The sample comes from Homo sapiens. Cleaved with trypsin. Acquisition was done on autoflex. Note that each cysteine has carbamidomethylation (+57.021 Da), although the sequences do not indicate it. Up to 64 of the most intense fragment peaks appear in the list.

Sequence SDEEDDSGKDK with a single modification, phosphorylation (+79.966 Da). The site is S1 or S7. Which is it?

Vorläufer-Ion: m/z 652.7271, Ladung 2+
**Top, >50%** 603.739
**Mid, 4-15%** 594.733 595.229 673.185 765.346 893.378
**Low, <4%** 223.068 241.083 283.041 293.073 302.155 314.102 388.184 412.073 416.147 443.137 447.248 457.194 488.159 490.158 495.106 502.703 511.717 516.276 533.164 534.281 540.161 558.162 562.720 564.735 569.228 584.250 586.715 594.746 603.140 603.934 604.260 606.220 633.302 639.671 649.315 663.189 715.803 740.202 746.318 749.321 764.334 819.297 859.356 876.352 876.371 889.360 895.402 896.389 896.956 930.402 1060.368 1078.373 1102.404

It is on S1, making the peptide S(ph)DEEDDSGKDK. Ion evidence (y6 at 649.315, y7 at 764.334 and y8 at 893.378) fits S1, not S7.

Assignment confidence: confident, 99%
Identified fragments: 447.248 y4; 534.281 y5; 649.315 y6; 764.334 y7; 893.378 y8; 511.717 y9++; 569.228 y10++; 412.073 b3; 516.276 y5-H2O; 746.318 y7-H2O; 876.352 y8-NH3; 502.703 y9-H2O++; 314.102 b3-H3PO4; 443.137 b4-H3PO4; 558.162 b5-H3PO4; 673.185 b6-H3PO4; 1060.368 b10-H3PO4; 603.739 precursor-H3PO4++; 388.184 int(DSGK)